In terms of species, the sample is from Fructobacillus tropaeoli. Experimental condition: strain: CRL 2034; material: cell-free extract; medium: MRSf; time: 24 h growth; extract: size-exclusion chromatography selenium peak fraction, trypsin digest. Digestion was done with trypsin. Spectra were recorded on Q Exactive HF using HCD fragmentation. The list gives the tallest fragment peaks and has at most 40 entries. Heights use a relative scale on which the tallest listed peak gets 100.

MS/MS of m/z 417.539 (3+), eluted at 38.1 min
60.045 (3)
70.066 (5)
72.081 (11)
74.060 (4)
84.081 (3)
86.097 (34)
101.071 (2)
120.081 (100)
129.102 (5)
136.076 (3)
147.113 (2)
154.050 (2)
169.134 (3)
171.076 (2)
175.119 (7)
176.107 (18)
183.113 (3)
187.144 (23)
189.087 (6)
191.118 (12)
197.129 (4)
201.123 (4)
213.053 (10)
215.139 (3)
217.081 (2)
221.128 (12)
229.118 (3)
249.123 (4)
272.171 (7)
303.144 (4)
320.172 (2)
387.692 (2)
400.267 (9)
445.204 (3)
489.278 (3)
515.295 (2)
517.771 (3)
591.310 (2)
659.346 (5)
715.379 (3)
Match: FTLDDGSDKPR [near certain]
Modified residues: none
Share of listed intensity explained: 71%
Bonds covered: 8 of 10
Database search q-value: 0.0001
Organism: Fructobacillus tropaeoli
Observed mass: 1249.595 Da
Residues the ladder does not order: F1-T2, G6-S7
Peak annotations:
ion	m/z
y1	175.12
y2	272.17
y3	400.27
y4	515.30
y6	659.35
y7^2+	387.69
y8^2+	445.20
b2	249.12
a2	221.13
internal-TL-CO	187.14
internal-TL-H2O	197.13
internal-LD-CO	201.12
internal-TL	215.14
internal-LD	229.12
immonium S	60.05
immonium P	70.07
immonium T	74.06
immonium K-NH3	84.08
immonium L/I	86.10
immonium F	120.08